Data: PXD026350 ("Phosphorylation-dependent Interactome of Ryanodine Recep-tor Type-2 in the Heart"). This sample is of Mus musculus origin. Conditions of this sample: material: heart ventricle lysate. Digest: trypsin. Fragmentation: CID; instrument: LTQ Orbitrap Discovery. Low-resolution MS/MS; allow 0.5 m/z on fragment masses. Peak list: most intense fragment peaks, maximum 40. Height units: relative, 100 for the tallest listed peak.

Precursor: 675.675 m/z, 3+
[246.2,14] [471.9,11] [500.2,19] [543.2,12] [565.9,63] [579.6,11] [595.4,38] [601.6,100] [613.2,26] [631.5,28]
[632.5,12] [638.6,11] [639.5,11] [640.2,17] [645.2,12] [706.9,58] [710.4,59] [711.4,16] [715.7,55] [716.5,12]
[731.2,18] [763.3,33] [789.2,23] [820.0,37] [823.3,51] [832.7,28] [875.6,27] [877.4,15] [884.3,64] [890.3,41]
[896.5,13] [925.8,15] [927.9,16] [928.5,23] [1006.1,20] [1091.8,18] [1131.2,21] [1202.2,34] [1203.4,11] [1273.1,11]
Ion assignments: 246.2 y2 | 500.2 b4 | 565.9 b10^2 | 595.4 y5 | 601.6 b11^2 | 613.2 b5 | 706.9 y13^2 | 710.4 y6 | 711.4 y6 iso1 | 715.7 b13^2 | 763.3 y14^2 | 820.0 y15^2 | 823.3 y7 | 832.7 b15^2 | 877.4 y8-NH3 | 884.3 y16^2 | 890.3 b16^2 | 925.8 b17^2 | 927.9 y17^2
Putative peptide: (cam)-ISELLGM(ox)DKAALDFSDAR
ID confidence: 85%
Other contenders: anything else (confidence 15%)
PTMs: carbamidomethylation on the N-terminus and oxidation on M7 | Chemical formula: C86H141N23O31S | Monoisotopic mass: 2023.9885 Da | Backbone bonds with an ion: 12 of 17 | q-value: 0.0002 | Source protein: Ryanodine receptor 2 (Ryr2, E9Q401) | Location: 4665-4682 | Measured neutral mass: 2024.003 Da